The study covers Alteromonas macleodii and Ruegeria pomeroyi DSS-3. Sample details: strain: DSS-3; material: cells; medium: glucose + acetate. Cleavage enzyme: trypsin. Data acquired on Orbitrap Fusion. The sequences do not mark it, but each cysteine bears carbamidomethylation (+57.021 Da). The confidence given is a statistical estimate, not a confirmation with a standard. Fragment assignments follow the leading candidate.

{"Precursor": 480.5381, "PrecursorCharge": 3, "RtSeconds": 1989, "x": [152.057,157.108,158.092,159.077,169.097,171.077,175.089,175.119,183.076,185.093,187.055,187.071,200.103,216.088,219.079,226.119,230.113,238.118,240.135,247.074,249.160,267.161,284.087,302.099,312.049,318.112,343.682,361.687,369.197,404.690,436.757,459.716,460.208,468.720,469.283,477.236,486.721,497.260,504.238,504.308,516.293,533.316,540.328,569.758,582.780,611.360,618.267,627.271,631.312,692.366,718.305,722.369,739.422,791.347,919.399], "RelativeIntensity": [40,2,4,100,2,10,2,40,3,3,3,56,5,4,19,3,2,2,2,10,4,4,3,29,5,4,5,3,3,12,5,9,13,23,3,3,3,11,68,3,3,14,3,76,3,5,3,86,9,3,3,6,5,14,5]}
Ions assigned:
mz,ion
157.108,y_1-H2O
158.092,y_1-NH3
159.077,a_2
175.119,y_1
187.071,b_2
200.103,AQ internal
219.079,DM-CO internal
247.074,DM internal
267.161,y_4++
284.087,b_3-H2O
302.099,b_3
318.112,ADM internal
404.690,y_6++
459.716,y_7-H2O++
460.208,y_7-NH3++
468.720,y_7++
504.238,y_8++
516.293,y_4-NH3
533.316,y_4
569.758,y_9++
618.267,y_10-H2O++
627.271,y_10++
631.312,y_5-NH3
791.347,y_6-NH3
919.399,y_7-NH3
Top candidate: DADMAQCDTTRR (confident)
Modifications: only the fixed ones; Formula: C53H90N20O23S2; Calculated mass: 1438.5929 Da; Precursor mass error: -0.3 ppm; Explained intensity: 80%; Protein match: Tetratricopeptide repeat protein 38 (SPO2887, Q5LPG1); Residues: 340-351; Residues whose order the peaks leave open: D1-A2, C7-D8, T9-R11
Likely interfering peptide: RLQAAAQKAPSAPQQGHR (4+), giving y_3 369.197, y_4 497.260, b_5 540.328, b_6 611.360, y_6 722.369, b_7 739.422